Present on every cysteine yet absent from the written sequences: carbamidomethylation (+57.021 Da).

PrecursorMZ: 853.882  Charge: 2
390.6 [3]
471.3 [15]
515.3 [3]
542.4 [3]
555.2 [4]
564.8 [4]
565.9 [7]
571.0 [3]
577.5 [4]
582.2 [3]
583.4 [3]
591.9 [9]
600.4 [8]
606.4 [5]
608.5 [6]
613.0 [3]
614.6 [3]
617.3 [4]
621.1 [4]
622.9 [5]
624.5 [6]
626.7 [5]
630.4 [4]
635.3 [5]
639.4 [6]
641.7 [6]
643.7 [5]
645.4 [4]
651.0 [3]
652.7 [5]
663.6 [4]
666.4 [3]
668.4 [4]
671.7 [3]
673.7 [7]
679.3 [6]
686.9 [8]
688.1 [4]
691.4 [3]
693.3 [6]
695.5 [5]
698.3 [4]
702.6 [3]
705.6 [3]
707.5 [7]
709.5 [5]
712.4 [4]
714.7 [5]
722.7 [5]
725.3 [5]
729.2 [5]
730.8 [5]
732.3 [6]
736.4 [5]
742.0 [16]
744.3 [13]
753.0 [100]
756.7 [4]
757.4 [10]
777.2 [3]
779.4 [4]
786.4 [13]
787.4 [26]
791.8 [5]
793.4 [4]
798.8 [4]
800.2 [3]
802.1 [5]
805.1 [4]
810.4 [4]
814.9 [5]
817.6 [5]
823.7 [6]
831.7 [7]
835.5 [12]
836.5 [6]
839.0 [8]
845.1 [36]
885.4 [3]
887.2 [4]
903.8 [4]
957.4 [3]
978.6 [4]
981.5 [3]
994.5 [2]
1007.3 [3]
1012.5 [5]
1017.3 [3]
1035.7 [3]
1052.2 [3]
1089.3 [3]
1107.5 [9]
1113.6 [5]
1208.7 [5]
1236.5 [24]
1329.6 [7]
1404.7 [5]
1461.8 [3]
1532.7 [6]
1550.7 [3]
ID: SDASSETSRGEEPAGAR (near certain, 99%)
Modified residues: none
Monoisotopic mass: 1705.7503 Da
Matched intensity: 34%
Neutral mass: 1705.749 Da
Peak labels:
- 471.3: y5
- 600.4: y6
- 753.0: y15++
- 786.4: y8
- 845.1: prec-H2O++
- 1012.5: y10-NH3
- 1107.5: b11
- 1236.5: b12
- 1329.6: y13-NH3
- 1404.7: b14
- 1461.8: b15
- 1532.7: b16

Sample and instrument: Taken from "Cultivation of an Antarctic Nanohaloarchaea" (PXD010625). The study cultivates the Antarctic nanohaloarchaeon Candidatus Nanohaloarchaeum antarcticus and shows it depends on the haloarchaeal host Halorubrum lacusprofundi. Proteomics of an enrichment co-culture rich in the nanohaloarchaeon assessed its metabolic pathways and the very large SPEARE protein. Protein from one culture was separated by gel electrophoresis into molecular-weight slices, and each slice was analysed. Recorded for this sample: run type: fraction series; organism: Candidatus Nanohaloarchaeum antarcticus with Halorubrum lacusprofundi (enrichment co-culture); material: cells (whole cell protein extract); extract: SDS-PAGE gel slice, in-gel trypsin digest; fraction: gel slice below 52 kDa. Digestion: trypsin. The experiment used Orbitrap Fusion Lumos as its mass spectrometer. MS2 resolution: low (0.5 m/z tolerance).